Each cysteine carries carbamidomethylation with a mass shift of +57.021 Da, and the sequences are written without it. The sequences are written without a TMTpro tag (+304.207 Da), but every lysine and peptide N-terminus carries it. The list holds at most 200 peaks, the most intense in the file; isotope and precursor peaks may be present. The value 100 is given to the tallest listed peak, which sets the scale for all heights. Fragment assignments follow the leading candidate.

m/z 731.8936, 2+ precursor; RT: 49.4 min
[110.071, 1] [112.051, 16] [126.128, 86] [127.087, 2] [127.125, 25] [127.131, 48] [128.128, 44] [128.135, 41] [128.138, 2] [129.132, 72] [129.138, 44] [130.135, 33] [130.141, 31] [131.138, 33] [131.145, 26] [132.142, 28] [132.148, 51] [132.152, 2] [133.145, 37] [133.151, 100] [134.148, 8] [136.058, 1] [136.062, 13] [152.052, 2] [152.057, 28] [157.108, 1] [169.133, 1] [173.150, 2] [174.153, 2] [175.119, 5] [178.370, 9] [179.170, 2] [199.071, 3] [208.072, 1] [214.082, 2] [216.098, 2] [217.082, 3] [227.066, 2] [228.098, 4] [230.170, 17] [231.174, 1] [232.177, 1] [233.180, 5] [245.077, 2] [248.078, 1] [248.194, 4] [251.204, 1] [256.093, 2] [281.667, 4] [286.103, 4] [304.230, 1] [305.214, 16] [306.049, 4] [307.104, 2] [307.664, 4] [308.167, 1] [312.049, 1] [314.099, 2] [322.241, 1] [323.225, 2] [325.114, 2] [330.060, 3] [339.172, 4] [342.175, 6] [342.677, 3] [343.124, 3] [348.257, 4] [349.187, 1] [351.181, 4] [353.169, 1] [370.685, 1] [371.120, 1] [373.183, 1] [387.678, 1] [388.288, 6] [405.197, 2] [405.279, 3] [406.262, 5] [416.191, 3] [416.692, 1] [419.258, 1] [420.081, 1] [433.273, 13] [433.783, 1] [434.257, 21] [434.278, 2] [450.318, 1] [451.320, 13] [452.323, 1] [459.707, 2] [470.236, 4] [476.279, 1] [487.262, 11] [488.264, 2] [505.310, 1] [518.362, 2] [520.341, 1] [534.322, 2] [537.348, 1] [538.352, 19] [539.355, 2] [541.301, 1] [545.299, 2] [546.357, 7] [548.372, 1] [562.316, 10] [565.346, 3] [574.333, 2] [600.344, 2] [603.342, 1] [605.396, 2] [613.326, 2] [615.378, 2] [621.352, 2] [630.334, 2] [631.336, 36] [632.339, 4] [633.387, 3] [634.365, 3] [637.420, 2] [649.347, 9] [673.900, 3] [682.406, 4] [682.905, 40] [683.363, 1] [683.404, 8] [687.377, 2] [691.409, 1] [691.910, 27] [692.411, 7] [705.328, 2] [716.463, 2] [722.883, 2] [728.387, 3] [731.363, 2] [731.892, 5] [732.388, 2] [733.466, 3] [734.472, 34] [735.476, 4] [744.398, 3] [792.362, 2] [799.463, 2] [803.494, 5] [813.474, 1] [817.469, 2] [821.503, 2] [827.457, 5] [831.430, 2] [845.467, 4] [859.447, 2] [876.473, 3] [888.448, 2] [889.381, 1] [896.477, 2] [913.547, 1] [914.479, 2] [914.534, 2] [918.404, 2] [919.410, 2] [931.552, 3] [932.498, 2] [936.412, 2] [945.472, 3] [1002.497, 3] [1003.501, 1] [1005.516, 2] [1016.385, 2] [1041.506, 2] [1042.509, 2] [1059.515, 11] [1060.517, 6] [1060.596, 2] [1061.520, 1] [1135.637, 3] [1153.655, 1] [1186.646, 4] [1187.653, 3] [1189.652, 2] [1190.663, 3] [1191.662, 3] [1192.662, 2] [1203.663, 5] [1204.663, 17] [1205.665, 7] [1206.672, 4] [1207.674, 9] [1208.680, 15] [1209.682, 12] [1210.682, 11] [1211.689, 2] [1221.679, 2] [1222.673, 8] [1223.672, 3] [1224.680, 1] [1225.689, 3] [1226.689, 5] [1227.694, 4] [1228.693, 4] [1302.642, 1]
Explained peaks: y1 +R 175.119 | y4 +PSQ 487.262 | y5 +L 600.344 | y6 +S 687.377 | y7 +G 744.398 | y8 +S 831.430 | y9 +G 888.448 | y10 +G 945.472 | y11 +G 1002.497 | y12 +G 1059.515 | y1-H2O 157.108 | y3-NH3 373.183 | y4-NH3 470.236 | y12-H2O 1041.506 | tag ion 305.214 | reporter 126.128 | reporter 127.125 | reporter 127.131 | reporter 128.128 | reporter 128.135 | reporter 128.138 | reporter 129.132 | reporter 129.138 | reporter 130.135 | reporter 130.141 | reporter 131.138 | reporter 131.145 | reporter 132.142 | reporter 132.148 | reporter 132.152 | reporter 133.145 | reporter 133.151 | reporter 134.148 | y4 M+1 488.264 | y11 M+1 1003.501 | y12-H2O M+1 1042.509 | y12 M+1 1060.517 | y12 M+2 1061.520
Call: VGGGGSGSLPSQR
Certainty: 0.90
Lower-ranked matches: none found
Modifications: only the fixed ones
Molecular formula: C54[13C]7H104N18[15N]2O21
Calculated mass: 1461.7860 Da
Protein match: Protein CASC3 (Casc3, Q8K3W3)
Position in protein: 39-51
Neutral mass: 1461.773 Da
Stretches of unproven order: P10-Q12

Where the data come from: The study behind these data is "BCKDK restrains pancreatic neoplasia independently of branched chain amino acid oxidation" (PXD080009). Organism(s): Mus musculus. Sample conditions: material: pancreas tissue; extract: phosphopeptide enrichment (Fe-NTA). Protein cleavage by trypsin. Spectra were acquired by HCD fragmentation; the instrument was Orbitrap Fusion Lumos.